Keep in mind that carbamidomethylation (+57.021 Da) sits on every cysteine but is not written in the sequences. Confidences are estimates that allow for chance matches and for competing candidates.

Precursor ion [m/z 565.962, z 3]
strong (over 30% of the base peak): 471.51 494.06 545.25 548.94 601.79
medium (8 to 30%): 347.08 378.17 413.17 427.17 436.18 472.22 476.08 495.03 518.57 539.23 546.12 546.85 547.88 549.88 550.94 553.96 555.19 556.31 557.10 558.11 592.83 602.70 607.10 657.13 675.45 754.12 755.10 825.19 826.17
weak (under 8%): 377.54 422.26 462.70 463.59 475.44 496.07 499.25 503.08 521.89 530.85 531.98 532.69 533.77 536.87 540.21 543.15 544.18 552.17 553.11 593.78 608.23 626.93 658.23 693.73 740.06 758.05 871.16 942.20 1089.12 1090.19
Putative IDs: {"QSVELNSIAFLFDGR": 0.99}
Chemical formula: C76H118N20O24
Calculated mass: 1694.8628 Da
Explained intensity: 56%
Cleavages seen: 7 of 14
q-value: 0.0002
Identified fragments:
* 347.08 = y3
* 494.06 = y4
* 607.10 = y5
* 754.12 = y6
* 377.54 = y6++
* 825.19 = y7
* 413.17 = y7++
* 626.93 = y11++
* 758.05 = b7
* 871.16 = b8
* 436.18 = b8++
* 942.20 = b9
* 471.51 = b9++
* 545.25 = b10++
* 601.79 = b11++
* 675.45 = b12++
* 476.08 = y4-H2O
* 539.23 = b5-H2O
* 592.83 = b11-H2O++
* 427.17 = b8-H2O++ or b4-NH3
* 495.03 = y4 13C
* 608.23 = y5 13C
* 826.17 = y7 13C

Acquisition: The peptides come from proteins digested with trypsin. Spectra were acquired by CID fragmentation. Fragment m/z values are accurate only to about 0.5.